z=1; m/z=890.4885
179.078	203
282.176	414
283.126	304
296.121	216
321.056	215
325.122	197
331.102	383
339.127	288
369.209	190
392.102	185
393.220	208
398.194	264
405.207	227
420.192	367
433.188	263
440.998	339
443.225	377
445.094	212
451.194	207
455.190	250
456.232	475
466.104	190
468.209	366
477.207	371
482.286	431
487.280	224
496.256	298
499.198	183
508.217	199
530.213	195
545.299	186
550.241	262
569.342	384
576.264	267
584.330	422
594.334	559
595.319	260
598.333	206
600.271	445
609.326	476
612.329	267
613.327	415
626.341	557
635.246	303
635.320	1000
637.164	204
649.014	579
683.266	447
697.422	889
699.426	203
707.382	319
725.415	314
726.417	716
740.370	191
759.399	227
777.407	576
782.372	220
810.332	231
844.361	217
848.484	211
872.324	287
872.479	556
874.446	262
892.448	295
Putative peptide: IPAISSGVF
P(correct): 99%
Runners-up: none found
Chemical formula: C42H67N9O12
Backbone bonds with an ion: 7 of 8
Protein: Protein mono-ADP-ribosyltransferase PARP14 (PARP14, Q460N5)
Residues: 918-926
Taxon: Homo sapiens
Marked peaks:
179.078	203 <unknown>
282.176	414 <b_3>
283.126	304 <unknown>
296.121	216 <unknown>
321.056	215 <unknown>
325.122	197 <unknown>
331.102	383 <unknown>
339.127	288 <unknown>
369.209	190 <PAIS internal>
392.102	185 <unknown>
393.220	208 <unknown>
398.194	264 <unknown>
405.207	227 <unknown>
420.192	367 <unknown>
433.188	263 <unknown>
440.998	339 <unknown>
443.225	377 <unknown>
445.094	212 <unknown>
451.194	207 <unknown>
455.190	250 <unknown>
456.232	475 <unknown>
466.104	190 <unknown>
468.209	366 <unknown>
477.207	371 <unknown>
482.286	431 <b_5>
487.280	224 <unknown>
496.256	298 <y_5>
499.198	183 <unknown>
508.217	199 <unknown>
530.213	195 <unknown>
545.299	186 <unknown>
550.241	262 <unknown>
569.342	384 <b_6>
576.264	267 <unknown>
584.330	422 <unknown>
594.334	559 <unknown>
595.319	260 <unknown>
598.333	206 <unknown>
600.271	445 <unknown>
609.326	476 <y_6>
612.329	267 <unknown>
613.327	415 <unknown>
626.341	557 <b_7>
635.246	303 <unknown>
635.320	1000 <unknown>
637.164	204 <unknown>
649.014	579 <unknown>
683.266	447 <unknown>
697.422	889 <a_8>
699.426	203 <unknown>
707.382	319 <b_8-H2O>
725.415	314 <b_8>
726.417	716 <unknown>
740.370	191 <unknown>
759.399	227 <y_8-H2O>
777.407	576 <y_8>
782.372	220 <unknown>
810.332	231 <unknown>
844.361	217 <unknown>
848.484	211 <unknown>
872.324	287 <unknown>
872.479	556 <precursor-H2O>
874.446	262 <unknown>
892.448	295 <unknown>

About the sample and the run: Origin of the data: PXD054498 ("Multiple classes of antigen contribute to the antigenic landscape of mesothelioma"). Sample species: Homo sapiens. Pleural effusion cells lysed; HLA class I complexes immunoprecipitated with W6/32 on Protein A resin, eluted with 10% acetic acid, filtered through a 5 kDa cutoff; Evosep One Whisper 20 SPD, timsTOF Pro 2 DDA with iRT peptides. Recorded for this sample: material: pleural effusion cells; clinical group: epithelioid malignant pleural mesothelioma; extract: HLA class I peptides (W6/32 immunoprecipitation). Digestion: none; peptides measured without protease treatment. MS/MS acquired on Bruker Daltonics timsTOF series.